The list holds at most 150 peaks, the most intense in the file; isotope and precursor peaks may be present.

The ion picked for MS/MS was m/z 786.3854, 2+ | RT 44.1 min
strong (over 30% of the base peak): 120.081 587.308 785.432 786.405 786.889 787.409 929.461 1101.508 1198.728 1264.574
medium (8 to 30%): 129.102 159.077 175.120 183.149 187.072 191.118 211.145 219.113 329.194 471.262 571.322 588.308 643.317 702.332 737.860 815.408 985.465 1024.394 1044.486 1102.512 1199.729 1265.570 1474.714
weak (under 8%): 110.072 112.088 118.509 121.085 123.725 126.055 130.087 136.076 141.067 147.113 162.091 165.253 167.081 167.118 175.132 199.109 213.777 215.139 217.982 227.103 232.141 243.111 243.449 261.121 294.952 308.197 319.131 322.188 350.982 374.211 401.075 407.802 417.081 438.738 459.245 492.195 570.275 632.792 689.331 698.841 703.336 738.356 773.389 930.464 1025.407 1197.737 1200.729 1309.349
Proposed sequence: PPLYGDNLDQHFR
How sure: high
Calculated mass: 1570.7528 Da; Error: +2.2 ppm; Explained intensity: 47%; Backbone bonds with an ion: 12 of 12; Species: Homo sapiens; Precursor neutral mass: 1570.756 Da; Stretches of unproven order: none
Peak identities: y1 +R 175.120, y2 +F 322.188, y3 +H 459.245, y4 +Q 587.308, y5 +D 702.332, y6 +L 815.408, y7 +N 929.461, y8 +D 1044.486, y9 +G 1101.508, y10 +Y 1264.574, y10++ 632.792, y11++ +L 689.331, y12 +P 1474.714, y12++ 737.860, b3 +PPL 308.197, b4 +Y 471.262, b6 +GD 643.317, b9 +NLD 985.465, y4-NH3 570.275, a2 167.118, internal-PL-CO 183.149, internal-PL 211.145, internal-PLY 374.211, imm. H 110.072, imm. R-NH3 112.088, imm. F 120.081, imm. Y 136.076, imm. F 13C 121.085, y4 13C 588.308, y5 13C 703.336, y12++ 13C 738.356, y7 13C 930.464, y9 13C 1102.512, y10 13C 1265.570

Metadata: The sample is from Homo sapiens. Peptide fragmentation: HCD.